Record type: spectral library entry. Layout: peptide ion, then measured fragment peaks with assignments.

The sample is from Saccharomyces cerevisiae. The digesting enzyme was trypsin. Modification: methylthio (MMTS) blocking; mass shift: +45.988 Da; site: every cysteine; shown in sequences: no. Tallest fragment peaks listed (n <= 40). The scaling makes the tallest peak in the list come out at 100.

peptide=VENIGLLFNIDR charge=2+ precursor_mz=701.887
(101.072,7)
(110.072,15)
(120.081,40) imm(F)
(129.103,16)
(133.087,9)
(136.076,27)
(175.120,10) y1
(183.113,5)
(185.166,6)
(200.141,9) int NI-CO
(201.125,9) a2
(226.156,7)
(227.103,8)
(228.137,7) int NI
(229.118,15) b2
(230.078,8)
(244.167,7)
(323.210,9)
(327.206,5)
(341.223,5)
(343.163,56) b3
(371.158,4)
(402.249,21)
(411.225,5)
(428.251,15) a4
(442.231,7)
(456.244,13) b4
(510.295,7)
(515.293,4)
(517.276,7) y4
(566.369,17)
(616.343,5)
(664.344,27) y5
(713.438,5)
(731.376,5)
(777.428,26) y6
(848.467,100)
(947.536,56) y8
(1060.620,8) y9
(1289.672,5)
Assignment confidence: 99%